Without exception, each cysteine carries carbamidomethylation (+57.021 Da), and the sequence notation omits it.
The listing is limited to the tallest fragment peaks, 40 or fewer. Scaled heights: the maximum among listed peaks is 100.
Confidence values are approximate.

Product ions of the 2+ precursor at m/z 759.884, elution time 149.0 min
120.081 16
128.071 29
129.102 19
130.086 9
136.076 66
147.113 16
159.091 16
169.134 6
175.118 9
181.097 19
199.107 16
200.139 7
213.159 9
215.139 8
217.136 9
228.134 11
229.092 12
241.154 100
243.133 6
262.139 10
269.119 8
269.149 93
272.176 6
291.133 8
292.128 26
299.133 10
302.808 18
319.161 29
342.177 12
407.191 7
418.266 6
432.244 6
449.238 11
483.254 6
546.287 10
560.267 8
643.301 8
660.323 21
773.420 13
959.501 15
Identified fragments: 147.113: y1 +K, 262.139: y2 +D, 319.161: y3 +G, 432.244: y4 +I, 546.287: y5 +N, 660.323: y6 +N, 773.420: y7 +I, 959.501: y8 +W, 269.149: b2 +(+26.02)-LE, 560.267: b4 +YQ, 129.102: y1-H2O, 130.086: y1-NH3, 643.301: y6-NH3, 241.154: a2, 200.139: internal IN-CO, 228.134: internal IN, 229.092: internal NN, 292.128: internal YQ, 342.177: internal INN, 136.076: immonium Y, 159.091: immonium W
Candidate: (+26.02)-LEYQWINNIGDK [85%]
PTMs: an acetaldehyde adduct on the N-terminus | Monoisotopic mass: 1517.7514 Da | Intensity explained: 71% | Bonds covered: 9 of 11 | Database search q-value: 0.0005 | Species: Proteus mirabilis

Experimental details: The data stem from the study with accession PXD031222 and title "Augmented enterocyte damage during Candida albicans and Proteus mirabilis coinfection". Species listed for the study: Candida albicans and Proteus mirabilis HI4320. Experimental condition: strain: HI4320; medium: KBM cell culture medium; treatment: none (unconditioned medium); time: 5 h. Proteins were cut into peptides with trypsin. The instrument in this experiment was Q Exactive HF.